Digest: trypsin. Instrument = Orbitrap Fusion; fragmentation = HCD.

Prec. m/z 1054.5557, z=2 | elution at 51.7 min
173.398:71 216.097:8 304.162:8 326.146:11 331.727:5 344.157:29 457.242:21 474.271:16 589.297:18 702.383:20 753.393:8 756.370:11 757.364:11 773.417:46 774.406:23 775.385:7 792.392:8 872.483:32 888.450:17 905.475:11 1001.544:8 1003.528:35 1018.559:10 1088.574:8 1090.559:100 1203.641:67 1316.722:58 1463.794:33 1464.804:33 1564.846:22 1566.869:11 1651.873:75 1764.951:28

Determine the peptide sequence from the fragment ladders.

The precursor, m/z 1054.5557 with charge state 2+, has neutral mass 2107.097 Da.

With water plus a proton (19.018) as the starting point, the y ladder from the C-terminus reads:
y2 304.162: +285.144 = a mass that would fit E + R, or V + W
y4 474.271: +170.109 = a mass that would fit A + V, or G + L/I
y5 589.297: +115.026 = D
y6 702.383: +113.086 = L/I
y7 773.417: +71.034 = A
y8 872.483: +99.066 = V
y9 1003.528: +131.045 = M
y10 1090.559: +87.031 = S
y11 1203.641: +113.082 = L/I
y12 1316.722: +113.081 = L/I
y13 1463.794: +147.072 = F
y14 1564.846: +101.052 = T
y15 1651.873: +87.027 = S
y16 1764.951: +113.078 = L/I
The gap from the last y ion to the whole peptide (MH+) is 343.15, which corresponds to a gap, left open

The b ions, taken from the N-terminus, build up from a proton (1.007):
b2 216.097: +215.090 = a mass that would fit N + T, or Q + S
b3 344.157: +128.060 = Q
b4 457.242: +113.085 = L/I
b ion 792.392: +335.150 = a gap, left open
b ion 905.475: +113.083 = L/I
b ion 1018.559: +113.084 = L/I

The steps fix <gap 215.090>QLSTFLLSMVALD<gap 170.109><gap 285.144>, where a mass stands for residues that they leave open. Each L may be isoleucine.

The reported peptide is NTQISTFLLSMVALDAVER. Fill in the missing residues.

NT accounts for the 215.090 gap (calc. 215.091).
AV accounts for the 170.109 gap (calc. 170.106).
ER accounts for the 285.144 gap (calc. 285.144).
Its calculated mass is 2107.098 Da, and the precursor gives 2107.097.

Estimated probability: 0.99
Identified fragments:
y2: 304.16
y4: 474.27
y5: 589.30
y6: 702.38
y7: 773.42
y8: 872.48
y9: 1003.53
y10: 1090.56
y11: 1203.64
y12: 1316.72
y13: 1463.79
y14: 1564.85
y15: 1651.87
y16: 1764.95
b2: 216.10
b3: 344.16
b4: 457.24
b7: 792.39
b8: 905.48
b9: 1018.56
y14-NH3++: 774.41
b3-H2O: 326.15
b8-NH3: 888.45
b10-NH3: 1088.57
y13 M+1: 1464.80